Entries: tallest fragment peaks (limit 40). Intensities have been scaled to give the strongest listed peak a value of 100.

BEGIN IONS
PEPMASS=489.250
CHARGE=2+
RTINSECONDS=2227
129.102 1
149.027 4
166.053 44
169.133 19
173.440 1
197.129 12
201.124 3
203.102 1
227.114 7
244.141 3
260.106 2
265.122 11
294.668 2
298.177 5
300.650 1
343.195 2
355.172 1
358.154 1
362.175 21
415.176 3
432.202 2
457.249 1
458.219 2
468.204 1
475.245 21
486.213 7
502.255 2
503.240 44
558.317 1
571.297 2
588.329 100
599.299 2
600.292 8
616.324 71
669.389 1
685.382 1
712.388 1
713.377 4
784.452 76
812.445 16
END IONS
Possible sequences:
1. SRMGAIPVM[Oxidation] - 0.99
Explained intensity: 94% | Backbone bonds with an ion: 6 of 8 | Source protein: Coxsackievirus and adenovirus receptor (CXADR, P78310) | Protein positions: 346-354 | Protein's organism: Homo sapiens
Fragment annotation:
* 166.053 = y1
* 265.122 = y2
* 362.175 = y3
* 244.141 = b2
* 432.202 = b4
* 503.240 = b5
* 616.324 = b6
* 713.377 = b7
* 812.445 = b8
* 201.124 = y2-CH4SO
* 298.177 = y3-CH4SO
* 457.249 = y4-H2O
* 227.114 = b2-NH3
* 358.154 = b3-NH3
* 415.176 = b4-NH3
* 486.213 = b5-NH3
* 599.299 = b6-NH3
* 475.245 = a5
* 588.329 = a6
* 685.382 = a7
* 784.452 = a8
* 169.133 = PV-CO internal
* 197.129 = PV internal
* 260.106 = MGA internal

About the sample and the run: This one is from Homo sapiens. Take into account that no protease digestion was applied to these peptides. The experiment used Orbitrap Fusion as its mass spectrometer.